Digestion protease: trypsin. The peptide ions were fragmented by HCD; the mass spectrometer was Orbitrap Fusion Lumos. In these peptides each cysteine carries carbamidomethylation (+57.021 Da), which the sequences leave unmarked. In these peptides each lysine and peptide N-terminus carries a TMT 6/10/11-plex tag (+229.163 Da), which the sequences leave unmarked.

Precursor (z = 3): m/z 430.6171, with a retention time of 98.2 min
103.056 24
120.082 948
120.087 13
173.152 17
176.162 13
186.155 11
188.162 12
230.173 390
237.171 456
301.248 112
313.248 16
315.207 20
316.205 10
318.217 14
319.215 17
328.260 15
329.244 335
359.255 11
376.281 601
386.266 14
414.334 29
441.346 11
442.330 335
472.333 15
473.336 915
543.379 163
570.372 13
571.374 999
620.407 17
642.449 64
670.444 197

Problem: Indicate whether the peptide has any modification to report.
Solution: No modification to report.

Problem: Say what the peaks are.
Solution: 120.082 -> imm F; 230.173 -> whole tag; 237.171 -> y(2)^2+; 301.248 -> a(1); 329.244 -> b(1); 359.255 -> y(1)-NH3; 376.281 -> y(1); 414.334 -> a(2); 442.330 -> b(2); 473.336 -> y(2); 543.379 -> a(3); 571.374 -> b(3); 620.407 -> y(3); 642.449 -> a(4); 670.444 -> b(4)

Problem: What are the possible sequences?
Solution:
  VLEVFPK (confident, 99%)